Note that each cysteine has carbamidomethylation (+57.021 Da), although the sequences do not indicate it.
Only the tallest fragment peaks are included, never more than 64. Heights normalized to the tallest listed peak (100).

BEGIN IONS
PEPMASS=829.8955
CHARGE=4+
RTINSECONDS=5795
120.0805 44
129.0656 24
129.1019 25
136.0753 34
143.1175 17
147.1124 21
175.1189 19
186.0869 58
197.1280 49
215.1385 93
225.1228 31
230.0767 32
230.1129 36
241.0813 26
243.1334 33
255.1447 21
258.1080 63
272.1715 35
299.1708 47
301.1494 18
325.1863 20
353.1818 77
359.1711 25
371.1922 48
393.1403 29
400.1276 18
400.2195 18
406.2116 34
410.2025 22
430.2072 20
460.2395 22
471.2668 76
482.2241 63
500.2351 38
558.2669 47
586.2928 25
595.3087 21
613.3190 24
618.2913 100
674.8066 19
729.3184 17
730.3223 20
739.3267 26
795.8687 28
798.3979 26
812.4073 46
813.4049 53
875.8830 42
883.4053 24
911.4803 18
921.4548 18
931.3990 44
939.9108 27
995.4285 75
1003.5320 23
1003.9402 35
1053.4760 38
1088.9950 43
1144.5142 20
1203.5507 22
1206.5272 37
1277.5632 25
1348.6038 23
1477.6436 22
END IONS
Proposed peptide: EIQELGQLTQAVQQCIEAAGHEHQPDMQK (prob. 0.99)
Precursor mass error: -2.5 ppm
Share of listed intensity explained: 68%
Bond coverage: 20 of 28
Source protein: Vacuolar protein sorting-associated protein 16 homolog (VPS16, Q9H269)
Annotated peaks: {"618.2913": "y5", "215.1385": "a2", "353.1818": "b3-H2O", "995.4285": "y8-NH3", "258.1080": "QE internal", "482.2241": "b4-H2O", "186.0869": "GQ internal", "371.1922": "b3", "299.1708": "LGQ internal", "931.3990": "y16-NH3^2", "1088.9950": "y19^2", "875.8830": "y15^2", "1053.4760": "y18^2", "500.2351": "b4", "1206.5272": "y10", "230.1129": "TQ internal", "1003.9402": "y17^2", "406.2116": "y3", "243.1334": "b2", "225.1228": "b2-H2O", "795.8687": "y14^2", "939.9108": "y16^2", "739.3267": "y13^2", "798.3979": "b7", "1277.5632": "y11", "129.1019": "y1-H2O", "883.4053": "y7", "129.0656": "AG internal", "613.3190": "b5", "1348.6038": "y12", "1203.5507": "y21^2", "1477.6436": "y13", "147.1124": "y1", "595.3087": "b5-H2O", "1144.5142": "y20-NH3^2", "730.3223": "y13-H2O^2", "674.8066": "y12^2", "400.2195": "GQLT internal", "911.4803": "b8", "301.1494": "TQA internal", "729.3184": "y6-NH3"}

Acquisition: Organisms in this study: Homo sapiens and Mus musculus. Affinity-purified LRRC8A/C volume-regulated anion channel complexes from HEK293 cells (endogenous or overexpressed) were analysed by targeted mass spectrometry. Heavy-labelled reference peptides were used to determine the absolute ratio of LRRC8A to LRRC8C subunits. For digestion, trypsin was used. Spectrometer: Orbitrap Exploris 480.